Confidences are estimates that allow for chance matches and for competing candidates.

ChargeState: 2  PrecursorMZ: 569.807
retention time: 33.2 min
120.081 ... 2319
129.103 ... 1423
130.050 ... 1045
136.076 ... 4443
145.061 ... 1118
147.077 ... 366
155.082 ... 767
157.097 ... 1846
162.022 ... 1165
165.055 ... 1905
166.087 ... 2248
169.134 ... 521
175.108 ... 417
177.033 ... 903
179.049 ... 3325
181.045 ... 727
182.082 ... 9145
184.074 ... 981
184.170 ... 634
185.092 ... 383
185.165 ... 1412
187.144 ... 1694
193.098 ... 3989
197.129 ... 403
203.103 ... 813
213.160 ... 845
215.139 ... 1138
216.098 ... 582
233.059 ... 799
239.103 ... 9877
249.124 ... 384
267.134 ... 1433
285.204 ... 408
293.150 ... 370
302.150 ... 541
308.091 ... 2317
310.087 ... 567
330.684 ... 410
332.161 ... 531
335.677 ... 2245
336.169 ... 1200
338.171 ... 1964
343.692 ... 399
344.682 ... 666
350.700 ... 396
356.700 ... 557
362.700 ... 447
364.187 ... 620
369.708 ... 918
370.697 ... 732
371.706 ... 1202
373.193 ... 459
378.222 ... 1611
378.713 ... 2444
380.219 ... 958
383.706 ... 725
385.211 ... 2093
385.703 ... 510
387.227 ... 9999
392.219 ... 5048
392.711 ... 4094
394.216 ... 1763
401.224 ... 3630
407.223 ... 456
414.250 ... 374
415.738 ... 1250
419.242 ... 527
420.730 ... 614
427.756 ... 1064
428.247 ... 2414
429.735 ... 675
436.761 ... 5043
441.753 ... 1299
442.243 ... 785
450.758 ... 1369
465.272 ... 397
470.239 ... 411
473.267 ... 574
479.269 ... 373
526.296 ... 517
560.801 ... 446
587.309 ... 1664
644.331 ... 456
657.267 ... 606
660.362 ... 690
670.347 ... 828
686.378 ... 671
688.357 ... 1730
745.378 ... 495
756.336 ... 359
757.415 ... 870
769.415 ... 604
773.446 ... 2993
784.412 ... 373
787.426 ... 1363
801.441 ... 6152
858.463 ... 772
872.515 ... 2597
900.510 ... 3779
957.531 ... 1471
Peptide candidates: {"RKGMNTLVGY": "99%"}
Formula: C49H83N15O14S; Theoretical neutral mass: 1137.5965 Da; Share of listed intensity explained: 51%; Bond coverage: 7 of 9; Protein's organism: Mus musculus; Precursor neutral mass: 1137.599 Da; Residues the ladder does not order: R1-K2, G3-M4
Marked peaks: 129.10 (VG-CO internal); 136.08 (Imm-Y); 157.10 (VG internal); 182.08 (y1); 185.17 (LV-CO internal); 187.14 (TL-CO internal); 197.13 (TL-H2O internal); 213.16 (LV internal); 215.14 (TL internal); 216.10 (NT internal); 239.10 (y2); 285.20 (b2); 335.68 (b6-H2O^2); 336.17 (b6-NH3^2); 338.17 (y3); 344.68 (b6^2); 392.22 (b7-H2O^2); 392.71 (b7-NH3^2); 401.22 (b7^2); 441.75 (b8-H2O^2); 442.24 (b8-NH3^2); 450.76 (b8^2); 473.27 (b4); 479.27 (b9^2); 560.80 (precursor-H2O^2); 587.31 (b5); 660.36 (a6); 670.35 (b6-H2O); 688.36 (b6); 773.45 (a7); 784.41 (b7-NH3); 801.44 (b7); 872.52 (a8); 900.51 (b8); 957.53 (b9)

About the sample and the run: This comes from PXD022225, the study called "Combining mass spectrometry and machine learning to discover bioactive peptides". Sample species: Mus musculus. Conditions of this sample: material: liver; strain: C57BL/KS; genotype: Lepr db/+; health: lean control; time: age 15 weeks. No protease was used to prepare these peptides. Method used for fragmentation: HCD.